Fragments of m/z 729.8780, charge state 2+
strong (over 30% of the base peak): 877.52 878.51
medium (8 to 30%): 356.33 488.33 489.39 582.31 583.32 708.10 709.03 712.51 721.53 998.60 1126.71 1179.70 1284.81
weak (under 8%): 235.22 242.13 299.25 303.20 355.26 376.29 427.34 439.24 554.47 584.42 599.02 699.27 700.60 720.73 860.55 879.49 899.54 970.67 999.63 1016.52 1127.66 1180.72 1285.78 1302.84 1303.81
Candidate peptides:
#1 VYYRPGYVQTGR (prob. 99%)
PTMs: none
Elemental formula: C67H99N19O18
Theoretical neutral mass: 1457.7415 Da
Mass error: -0.1 ppm
Share of listed intensity explained: 62%
Protein's organism: Staphylococcus aureus
Fragment matches:
  235.22 a2
  439.24 y8 2+
  554.47 a4
  582.31 b4
  583.32 b4 isotope
  599.02 y10 2+
  860.55 y8-NH3
  877.52 y8
  878.51 y8 isotope
  899.54 b7
  970.67 a8
  998.60 b8
  999.63 b8 isotope
  1016.52 y9-NH3
  1126.71 b9
  1127.66 b9 isotope
  1179.70 y10-NH3
  1180.72 y10-NH3 isotope
  1284.81 b11
  1285.78 b11 isotope

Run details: The sample was taken from Staphylococcus aureus subsp. aureus str. Newman. The sample: strain: Newman; material: cells; medium: chemically defined medium without methionine; treatment: methionine addition after methionine deprivation; dose: 10 mM methionine; time: 240 min after methionine addition; method: Orbitrap Elite, label-free. Proteins were cut into peptides with trypsin. The fragmentation method was CID. Fragment tolerance: 0.5 m/z.